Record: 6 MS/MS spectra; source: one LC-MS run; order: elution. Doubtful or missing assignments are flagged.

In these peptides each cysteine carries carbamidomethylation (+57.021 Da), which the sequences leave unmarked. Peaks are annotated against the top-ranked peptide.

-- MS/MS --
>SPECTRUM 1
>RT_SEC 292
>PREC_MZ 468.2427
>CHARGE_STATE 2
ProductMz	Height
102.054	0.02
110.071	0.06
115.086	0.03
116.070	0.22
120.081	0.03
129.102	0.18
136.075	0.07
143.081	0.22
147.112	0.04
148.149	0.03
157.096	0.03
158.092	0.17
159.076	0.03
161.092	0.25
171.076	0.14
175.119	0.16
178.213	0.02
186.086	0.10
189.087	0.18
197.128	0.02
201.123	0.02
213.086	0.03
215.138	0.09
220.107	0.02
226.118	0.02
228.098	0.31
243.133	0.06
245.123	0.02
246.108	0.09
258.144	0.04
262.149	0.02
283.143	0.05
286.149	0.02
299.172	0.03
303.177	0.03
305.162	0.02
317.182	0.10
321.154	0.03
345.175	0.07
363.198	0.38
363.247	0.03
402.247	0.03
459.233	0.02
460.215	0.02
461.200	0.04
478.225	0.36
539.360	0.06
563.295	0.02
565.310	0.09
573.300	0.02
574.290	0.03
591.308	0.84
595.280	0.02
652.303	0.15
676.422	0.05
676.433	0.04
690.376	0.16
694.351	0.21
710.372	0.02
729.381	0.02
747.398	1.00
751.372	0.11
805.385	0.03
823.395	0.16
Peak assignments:
m/z 175.119: y1
m/z 262.149: y2
m/z 363.198: y3
m/z 478.225: y4
m/z 591.308: y5
m/z 690.376: y6
m/z 747.398: y7
m/z 189.087: b2
m/z 246.108: b3
m/z 345.175: b4
m/z 158.092: y1-17
m/z 245.123: y2-17
m/z 460.215: y4-18
m/z 461.200: y4-17
m/z 573.300: y5-18
m/z 729.381: y7-18
m/z 171.076: b2-18
m/z 228.098: b3-18
m/z 161.092: a2
m/z 317.182: a4
m/z 459.233: precursor-18^2
m/z 129.102: internal GV-28
m/z 157.096: internal GV
m/z 159.076: internal TG
m/z 258.144: internal TGV
Match: STGVLDTSR (0.99)
Molecular formula: C37H66N12O16
Calculated mass: 934.4720 Da
Cleavages seen: 7 of 8

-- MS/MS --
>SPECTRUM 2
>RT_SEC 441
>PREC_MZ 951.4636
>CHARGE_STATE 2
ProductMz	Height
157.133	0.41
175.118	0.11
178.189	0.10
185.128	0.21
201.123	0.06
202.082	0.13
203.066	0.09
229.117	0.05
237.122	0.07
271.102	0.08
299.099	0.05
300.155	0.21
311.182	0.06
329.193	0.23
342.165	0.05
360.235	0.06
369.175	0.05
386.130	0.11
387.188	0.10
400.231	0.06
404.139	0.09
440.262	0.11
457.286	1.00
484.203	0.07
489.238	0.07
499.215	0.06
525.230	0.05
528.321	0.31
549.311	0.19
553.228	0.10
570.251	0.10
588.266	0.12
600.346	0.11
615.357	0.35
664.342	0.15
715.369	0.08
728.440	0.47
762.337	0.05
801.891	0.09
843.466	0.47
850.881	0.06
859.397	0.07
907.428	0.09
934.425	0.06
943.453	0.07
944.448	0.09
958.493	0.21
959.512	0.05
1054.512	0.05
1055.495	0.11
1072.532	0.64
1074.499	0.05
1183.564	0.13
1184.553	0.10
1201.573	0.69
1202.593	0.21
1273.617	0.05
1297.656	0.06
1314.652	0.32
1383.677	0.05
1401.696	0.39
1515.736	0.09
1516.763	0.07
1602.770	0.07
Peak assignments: nothing assigned
Match: no peptide assigned

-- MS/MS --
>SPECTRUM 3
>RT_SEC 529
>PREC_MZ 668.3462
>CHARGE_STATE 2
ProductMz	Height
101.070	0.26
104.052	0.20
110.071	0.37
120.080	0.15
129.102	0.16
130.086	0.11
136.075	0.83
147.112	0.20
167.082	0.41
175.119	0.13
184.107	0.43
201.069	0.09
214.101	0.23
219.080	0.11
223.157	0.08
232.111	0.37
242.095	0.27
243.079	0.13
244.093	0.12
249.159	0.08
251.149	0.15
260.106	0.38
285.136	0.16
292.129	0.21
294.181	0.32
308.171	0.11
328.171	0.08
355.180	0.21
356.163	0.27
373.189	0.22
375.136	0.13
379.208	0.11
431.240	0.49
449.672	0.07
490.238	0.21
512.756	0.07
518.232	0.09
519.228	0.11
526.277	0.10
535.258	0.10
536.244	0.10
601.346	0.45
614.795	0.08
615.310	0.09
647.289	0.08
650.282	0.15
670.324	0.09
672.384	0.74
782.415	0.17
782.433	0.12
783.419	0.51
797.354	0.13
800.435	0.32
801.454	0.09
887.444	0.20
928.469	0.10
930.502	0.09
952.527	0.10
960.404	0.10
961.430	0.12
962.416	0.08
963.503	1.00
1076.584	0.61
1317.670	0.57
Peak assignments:
m/z 147.112: y1
m/z 294.181: y2
m/z 431.240: y3
m/z 601.346: y5
m/z 672.384: y6
m/z 800.435: y7
m/z 963.503: y8
m/z 1076.584: y9
m/z 260.106: b2
m/z 373.189: b3
m/z 129.102: y1-18
m/z 130.086: y1-17
m/z 783.419: y7-17
m/z 242.095: b2-18
m/z 243.079: b2-17
m/z 355.180: b3-18
m/z 356.163: b3-17
m/z 519.228: b4-17
m/z 647.289: b5-17
m/z 887.444: b8-18
m/z 512.756: b9-18^2
m/z 101.070: a1
m/z 232.111: a2
m/z 223.157: internal LH-28
m/z 251.149: internal LH
m/z 285.136: internal HF
m/z 292.129: internal YQ
m/z 308.171: internal GLH
m/z 379.208: internal AGLH
m/z 104.052: imm. M
m/z 110.071: imm. H
m/z 120.080: imm. F
m/z 136.075: imm. Y
Match: QMLYQAGLHFK (0.99)
Molecular formula: C62H94N16O15S
Calculated mass: 1334.6805 Da
Cleavages seen: 8 of 10

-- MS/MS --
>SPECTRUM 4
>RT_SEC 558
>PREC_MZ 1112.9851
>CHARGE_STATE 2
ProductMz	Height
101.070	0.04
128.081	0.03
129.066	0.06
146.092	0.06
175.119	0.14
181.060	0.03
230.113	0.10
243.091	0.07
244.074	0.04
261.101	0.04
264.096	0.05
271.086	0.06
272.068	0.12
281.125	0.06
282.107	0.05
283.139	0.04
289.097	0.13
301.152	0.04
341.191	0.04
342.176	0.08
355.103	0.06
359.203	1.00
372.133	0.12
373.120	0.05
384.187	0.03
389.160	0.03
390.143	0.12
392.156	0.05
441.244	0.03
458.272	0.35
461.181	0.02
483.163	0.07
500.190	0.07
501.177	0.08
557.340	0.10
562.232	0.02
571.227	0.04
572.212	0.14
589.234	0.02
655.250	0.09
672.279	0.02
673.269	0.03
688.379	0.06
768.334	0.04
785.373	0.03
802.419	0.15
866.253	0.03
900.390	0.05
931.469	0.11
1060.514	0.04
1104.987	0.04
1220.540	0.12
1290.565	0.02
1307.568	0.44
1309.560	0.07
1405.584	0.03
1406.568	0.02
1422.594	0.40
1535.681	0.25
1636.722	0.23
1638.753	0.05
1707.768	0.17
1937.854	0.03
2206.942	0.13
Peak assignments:
m/z 175.119: y1
m/z 359.203: y3
m/z 458.272: y4
m/z 557.340: y5
m/z 688.379: y6
m/z 802.419: y7
m/z 931.469: y8
m/z 1060.514: y9
m/z 1220.540: y10
m/z 1307.568: y11
m/z 1422.594: y12
m/z 1535.681: y13
m/z 768.334: y13^2
m/z 1636.722: y14
m/z 1707.768: y15
m/z 289.097: b2
m/z 390.143: b3
m/z 589.234: b5
m/z 341.191: y3-18
m/z 342.176: y3-17
m/z 441.244: y4-17
m/z 1405.584: y12-17
m/z 271.086: b2-18
m/z 272.068: b2-17
m/z 372.133: b3-18
m/z 373.120: b3-17
m/z 500.190: b4-18
m/z 501.177: b4-17
m/z 571.227: b5-18
m/z 572.212: b5-17
m/z 672.279: b6-18
m/z 900.390: b8-18
m/z 101.070: a1
m/z 261.101: a2
m/z 230.113: internal TQ
m/z 283.139: internal TQA-18
m/z 301.152: internal TQA
m/z 461.181: internal CTQA
Match: QCTQATLDSCEENMVVPSR (0.99)
Molecular formula: C87H145N27O35S3
Calculated mass: 2223.9559 Da
Cleavages seen: 16 of 18

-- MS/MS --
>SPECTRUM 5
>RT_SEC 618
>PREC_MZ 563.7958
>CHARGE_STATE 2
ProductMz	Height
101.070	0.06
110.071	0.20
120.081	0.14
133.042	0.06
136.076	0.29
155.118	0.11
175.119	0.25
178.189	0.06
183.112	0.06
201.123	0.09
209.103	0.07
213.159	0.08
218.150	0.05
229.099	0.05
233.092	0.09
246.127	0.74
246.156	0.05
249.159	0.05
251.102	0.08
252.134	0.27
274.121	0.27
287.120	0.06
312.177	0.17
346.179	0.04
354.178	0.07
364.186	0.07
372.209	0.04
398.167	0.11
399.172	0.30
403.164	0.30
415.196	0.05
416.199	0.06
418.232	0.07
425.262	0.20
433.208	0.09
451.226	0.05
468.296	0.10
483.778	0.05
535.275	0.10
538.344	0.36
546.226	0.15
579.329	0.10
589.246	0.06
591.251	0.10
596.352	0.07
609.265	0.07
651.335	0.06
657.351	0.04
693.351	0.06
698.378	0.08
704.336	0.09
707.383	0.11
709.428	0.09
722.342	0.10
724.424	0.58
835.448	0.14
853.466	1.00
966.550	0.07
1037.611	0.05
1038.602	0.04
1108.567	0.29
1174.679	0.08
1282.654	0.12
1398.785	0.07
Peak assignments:
m/z 175.119: y1
m/z 312.177: y2
m/z 425.262: y3
m/z 538.344: y4
m/z 724.424: y5
m/z 853.466: y6
m/z 966.550: y7
m/z 483.778: y7^2
m/z 274.121: b2
m/z 403.164: b3
m/z 589.246: b4
m/z 835.448: y6-18
m/z 418.232: y6-18^2
m/z 133.042: a1
m/z 246.127: a2
m/z 110.071: imm. H
Match: CLEWLIHR (0.99)
Molecular formula: C51H79N15O12S
Calculated mass: 1125.5753 Da
Cleavages seen: 7 of 7

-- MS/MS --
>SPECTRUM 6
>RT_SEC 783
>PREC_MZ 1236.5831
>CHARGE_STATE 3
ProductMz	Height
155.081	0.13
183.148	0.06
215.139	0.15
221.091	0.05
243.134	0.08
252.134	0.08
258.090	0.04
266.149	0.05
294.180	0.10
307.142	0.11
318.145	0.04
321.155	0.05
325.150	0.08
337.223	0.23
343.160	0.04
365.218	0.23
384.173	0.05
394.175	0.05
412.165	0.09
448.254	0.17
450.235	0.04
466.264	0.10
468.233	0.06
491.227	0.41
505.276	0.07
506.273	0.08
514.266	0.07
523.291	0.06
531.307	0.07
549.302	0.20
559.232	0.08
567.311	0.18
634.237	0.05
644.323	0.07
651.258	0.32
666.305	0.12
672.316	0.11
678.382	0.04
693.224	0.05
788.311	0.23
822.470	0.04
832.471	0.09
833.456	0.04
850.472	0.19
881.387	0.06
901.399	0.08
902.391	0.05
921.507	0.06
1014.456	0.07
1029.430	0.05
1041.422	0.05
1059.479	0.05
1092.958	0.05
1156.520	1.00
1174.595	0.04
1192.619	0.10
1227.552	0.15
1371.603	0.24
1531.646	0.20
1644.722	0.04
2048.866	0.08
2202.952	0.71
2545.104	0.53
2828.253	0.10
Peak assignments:
m/z 307.142: y2
m/z 394.175: y3
m/z 491.227: y4
m/z 651.258: y5
m/z 788.311: y6
m/z 901.399: y7
m/z 1059.479: y9
m/z 1156.520: y10
m/z 1227.552: y11
m/z 1371.603: y13
m/z 1531.646: y14
m/z 1644.722: y15
m/z 2048.866: y18
m/z 2202.952: y20
m/z 2545.104: y24
m/z 2828.253: y27
m/z 243.134: b2
m/z 678.382: b7
m/z 634.237: y5-17
m/z 450.235: b5-18
m/z 215.139: a2
m/z 155.081: internal PG
m/z 252.134: internal PGP
m/z 258.090: internal PC
m/z 343.160: internal PGST
m/z 365.218: internal PGPL
m/z 412.165: internal PGPC
m/z 466.264: internal PGPLT
m/z 506.273: internal PGTLH
m/z 559.232: internal PGPCF
m/z 567.311: internal PGPLTT
m/z 666.305: internal PGTLHC
m/z 672.316: internal PGPCFL
Match: EIAPGPLTTPSVPGSTPGPCFLCGSAPGTLHCPSCK (0.99)
Molecular formula: C159H251N43O51S4
Calculated mass: 3706.7252 Da
Cleavages seen: 18 of 35

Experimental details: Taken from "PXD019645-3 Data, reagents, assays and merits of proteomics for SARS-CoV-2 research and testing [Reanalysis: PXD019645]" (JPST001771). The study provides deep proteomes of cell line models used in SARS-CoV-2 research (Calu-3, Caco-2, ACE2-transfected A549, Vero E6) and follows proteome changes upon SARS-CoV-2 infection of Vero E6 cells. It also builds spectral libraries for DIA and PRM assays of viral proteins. Sample conditions: material: cells. The peptides result from digestion with trypsin. Instrument for these spectra: Orbitrap Fusion Lumos.